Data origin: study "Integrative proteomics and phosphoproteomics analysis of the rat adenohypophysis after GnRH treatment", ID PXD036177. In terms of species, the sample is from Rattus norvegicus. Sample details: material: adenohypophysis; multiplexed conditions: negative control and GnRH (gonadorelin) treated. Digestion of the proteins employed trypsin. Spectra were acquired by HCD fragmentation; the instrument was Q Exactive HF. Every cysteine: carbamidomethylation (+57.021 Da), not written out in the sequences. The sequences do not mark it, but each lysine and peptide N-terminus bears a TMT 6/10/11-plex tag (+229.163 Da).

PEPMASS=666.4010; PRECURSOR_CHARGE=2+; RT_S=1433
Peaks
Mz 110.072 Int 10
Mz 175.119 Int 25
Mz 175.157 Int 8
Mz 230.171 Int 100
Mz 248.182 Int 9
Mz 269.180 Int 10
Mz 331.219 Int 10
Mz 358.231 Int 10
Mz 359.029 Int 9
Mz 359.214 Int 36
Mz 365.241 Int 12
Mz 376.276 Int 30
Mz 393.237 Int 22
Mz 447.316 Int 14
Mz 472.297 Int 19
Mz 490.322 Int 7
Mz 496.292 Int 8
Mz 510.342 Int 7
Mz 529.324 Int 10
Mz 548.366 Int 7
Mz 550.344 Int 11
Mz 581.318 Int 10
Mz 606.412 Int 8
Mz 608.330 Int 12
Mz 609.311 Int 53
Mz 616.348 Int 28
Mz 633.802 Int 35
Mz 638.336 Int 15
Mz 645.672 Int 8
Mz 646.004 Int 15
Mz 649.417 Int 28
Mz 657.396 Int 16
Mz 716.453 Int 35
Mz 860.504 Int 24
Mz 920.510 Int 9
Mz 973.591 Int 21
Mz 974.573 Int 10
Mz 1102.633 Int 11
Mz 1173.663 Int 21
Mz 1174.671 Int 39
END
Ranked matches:
1) EIGSPATAK (very high, 99%)
Modified residues: only the fixed ones; Monoisotopic mass: 1330.7862 Da; Intensity explained: 48%; Cleavages seen: 7 of 8; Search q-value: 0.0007; Observed mass: 1330.787 Da; Termini: one end was not made by the enzyme; Residues whose order the peaks leave open: P5-A6
Marked peaks: 230.171 = intact tag, 331.219 = a1+, 359.214 = b1+, 376.276 = y1+, 393.237 = y6-H2O++, 447.316 = y2+, 472.297 = b2+, 529.324 = b3+, 548.366 = y3+, 616.348 = b4+, 657.396 = p-H2O++, 716.453 = y5+, 860.504 = y7+, 973.591 = y8+